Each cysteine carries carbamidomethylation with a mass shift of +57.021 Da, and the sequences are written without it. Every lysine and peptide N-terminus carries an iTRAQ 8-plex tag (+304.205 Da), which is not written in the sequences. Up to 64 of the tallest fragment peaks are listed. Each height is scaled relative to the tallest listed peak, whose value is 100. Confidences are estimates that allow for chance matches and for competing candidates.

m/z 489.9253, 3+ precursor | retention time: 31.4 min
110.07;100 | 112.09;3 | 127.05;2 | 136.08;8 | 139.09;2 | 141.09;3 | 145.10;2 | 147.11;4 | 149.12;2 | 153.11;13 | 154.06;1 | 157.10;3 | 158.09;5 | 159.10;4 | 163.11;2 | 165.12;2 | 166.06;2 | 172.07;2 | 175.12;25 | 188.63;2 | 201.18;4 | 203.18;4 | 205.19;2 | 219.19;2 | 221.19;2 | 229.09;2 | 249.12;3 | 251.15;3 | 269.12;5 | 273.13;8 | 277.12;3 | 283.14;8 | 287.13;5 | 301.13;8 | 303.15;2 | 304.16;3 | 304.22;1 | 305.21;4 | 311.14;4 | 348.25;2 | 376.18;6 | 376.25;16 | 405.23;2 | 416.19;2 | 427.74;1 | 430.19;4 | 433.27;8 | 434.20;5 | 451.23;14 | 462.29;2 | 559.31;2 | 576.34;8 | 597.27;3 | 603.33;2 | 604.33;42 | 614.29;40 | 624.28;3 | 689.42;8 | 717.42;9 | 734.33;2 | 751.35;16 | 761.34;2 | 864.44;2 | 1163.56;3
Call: AGGNLHYFER [0.99]
Modified residues: only the fixed ones
Formula: C59[13C]7H98N19[15N]O18
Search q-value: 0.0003
Observed mass: 1466.754 Da
Annotation: 110.07 Imm-H; 112.09 Imm-R-NH3; 136.08 Imm-Y; 158.09 y1-NH3; 172.07 int GN; 175.12 y1; 229.09 int GGN; 249.12 int FE-CO; 251.15 int LH; 273.13 int HY-CO; 277.12 int FE; 283.14 int YF-CO; 287.13 y2-NH3; 301.13 int HY; 304.16 y2; 311.14 int YF; 348.25 a1; 376.18 y5++; 376.25 b1; 427.74 b6++; 433.27 b2; 434.20 y3-NH3; 451.23 y3; 462.29 a3; 576.34 a4; 597.27 y4-NH3; 604.33 b4; 614.29 y4; 689.42 a5; 717.42 b5; 734.33 y5-NH3; 751.35 y5; 864.44 y6

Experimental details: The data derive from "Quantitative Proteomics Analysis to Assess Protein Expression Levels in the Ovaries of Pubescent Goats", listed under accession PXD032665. The specimen is from Capra hircus. Experimental condition: strain: Anhui white goat; material: ovary; itraq mix: prepubertal and pubertal ovaries. Enzyme: trypsin. The experiment used Q Exactive HF as its mass spectrometer.